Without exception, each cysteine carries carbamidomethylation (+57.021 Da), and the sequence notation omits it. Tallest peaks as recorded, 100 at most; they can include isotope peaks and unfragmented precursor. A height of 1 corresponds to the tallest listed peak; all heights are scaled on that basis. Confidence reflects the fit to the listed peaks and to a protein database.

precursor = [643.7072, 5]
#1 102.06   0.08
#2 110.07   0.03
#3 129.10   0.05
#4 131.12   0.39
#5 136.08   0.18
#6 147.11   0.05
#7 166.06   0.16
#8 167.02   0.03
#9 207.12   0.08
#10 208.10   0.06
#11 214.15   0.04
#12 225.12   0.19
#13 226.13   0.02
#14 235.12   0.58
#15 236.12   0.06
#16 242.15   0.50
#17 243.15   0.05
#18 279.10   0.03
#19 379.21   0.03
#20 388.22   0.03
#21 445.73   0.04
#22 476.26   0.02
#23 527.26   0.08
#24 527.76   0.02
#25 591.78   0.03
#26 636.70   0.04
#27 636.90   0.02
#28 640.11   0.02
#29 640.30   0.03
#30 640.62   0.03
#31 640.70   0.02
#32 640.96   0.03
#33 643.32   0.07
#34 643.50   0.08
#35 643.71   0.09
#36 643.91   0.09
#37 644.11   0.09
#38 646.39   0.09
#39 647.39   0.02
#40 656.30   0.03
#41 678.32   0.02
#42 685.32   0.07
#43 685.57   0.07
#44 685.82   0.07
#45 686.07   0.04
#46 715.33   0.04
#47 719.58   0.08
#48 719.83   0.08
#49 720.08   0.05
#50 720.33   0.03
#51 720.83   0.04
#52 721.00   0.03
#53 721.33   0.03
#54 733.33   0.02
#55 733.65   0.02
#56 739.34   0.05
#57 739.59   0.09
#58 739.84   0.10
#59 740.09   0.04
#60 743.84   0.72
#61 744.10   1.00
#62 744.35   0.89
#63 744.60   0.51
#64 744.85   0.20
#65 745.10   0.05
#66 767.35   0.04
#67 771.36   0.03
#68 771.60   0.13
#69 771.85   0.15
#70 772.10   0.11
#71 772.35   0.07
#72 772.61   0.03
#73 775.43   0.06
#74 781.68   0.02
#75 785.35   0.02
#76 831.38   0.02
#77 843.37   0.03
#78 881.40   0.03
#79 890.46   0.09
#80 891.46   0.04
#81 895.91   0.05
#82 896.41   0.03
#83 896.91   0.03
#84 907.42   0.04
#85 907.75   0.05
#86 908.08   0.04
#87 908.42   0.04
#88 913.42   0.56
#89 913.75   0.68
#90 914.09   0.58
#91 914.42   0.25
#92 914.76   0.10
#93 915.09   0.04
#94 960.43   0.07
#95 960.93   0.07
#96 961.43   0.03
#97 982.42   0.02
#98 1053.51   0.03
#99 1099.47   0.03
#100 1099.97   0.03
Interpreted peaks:
y1 +K: 147.11
y6: 646.39
y7 +E: 775.43
y7++: 388.22
y8 +D: 890.46
y8++: 445.73
y9 +Y: 1053.51
y9++: 527.26
y10++ +E: 591.78
y11++ +E: 656.30
y13++ +EE: 785.35
y23+++: 913.42
b2 +LQ: 242.15
b4 +PH: 476.26
b18+++: 721.00
y1-H2O: 129.10
y7-H2O++: 379.21
b2-NH3: 225.12
a2: 214.15
prec-NH3^5: 640.11
prec^5: 643.50
imm. E: 102.06
imm. H: 110.07
imm. Y: 136.08
b2-NH3 isotope: 226.13
b2 isotope: 243.15
y9++ isotope: 527.76
prec-NH3^5 isotope: 640.30
prec^5 isotope: 643.71
prec^5 2nd isotope: 643.91
prec^5 3rd isotope: 644.11
y6 isotope: 647.39
b18+++ isotope: 721.33
y8 isotope: 891.46
y23+++ isotope: 913.75
y23+++ 2nd isotope: 914.09
y23+++ 3rd isotope: 914.42
Peptide call: LQPHPGLEKKEEEEEEEEYDEGSNLKK via the M+1 peak [good]
Chemical formula: C137H213N35O54; Bonds covered: 10 of 26; From protein: Malectin (MLEC, Q14165); Position in protein: 221-247; Organism: Homo sapiens; Order not shown by the fragments: L1-Q2, P3-H4, P5-E14, G22-K26

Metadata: Biological source: Homo sapiens. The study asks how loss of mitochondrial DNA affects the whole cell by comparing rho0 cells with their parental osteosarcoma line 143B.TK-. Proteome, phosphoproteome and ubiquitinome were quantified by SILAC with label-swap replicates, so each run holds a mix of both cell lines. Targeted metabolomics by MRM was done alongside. Conditions of this sample: material: cells; strain: 143B.TK- and its rho0 derivative (mixed); method: SILAC labelling, Q Exactive; silac mix: rho0 cells versus parental 143B.TK- cells; fraction: pH 4. Peptides were produced with trypsin as the protease. MS2 fragmentation method: HCD.